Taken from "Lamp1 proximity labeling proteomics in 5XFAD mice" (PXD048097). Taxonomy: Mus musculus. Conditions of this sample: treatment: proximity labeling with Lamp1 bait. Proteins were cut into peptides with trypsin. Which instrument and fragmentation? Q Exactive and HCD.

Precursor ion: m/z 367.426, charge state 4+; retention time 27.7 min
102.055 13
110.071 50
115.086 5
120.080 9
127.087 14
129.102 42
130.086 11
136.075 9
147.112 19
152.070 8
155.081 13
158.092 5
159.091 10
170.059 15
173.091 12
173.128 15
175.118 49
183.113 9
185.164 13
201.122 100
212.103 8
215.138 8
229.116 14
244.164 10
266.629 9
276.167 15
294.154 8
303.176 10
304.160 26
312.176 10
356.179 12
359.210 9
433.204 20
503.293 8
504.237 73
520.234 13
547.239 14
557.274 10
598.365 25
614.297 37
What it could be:
1. AEHTLM[+15.9949]GPGGSTHR, fairly high
PTMs: oxidation on M6
Chemical formula: C59H95N21O21S
Matched intensity: 27%
Cleavages seen: 5 of 13
Observed mass: 1465.675 Da
Stretches of unproven order: A1-G7, G10-T12
Peak assignments: immonium E (102.055) | immonium H (110.071) | y1-17 (158.092) | a2 (173.091) | y1 (175.118) | internal-GPG (212.103) | y2 (312.176) | y7^2 (356.179) | y5 (557.274) | y6 (614.297)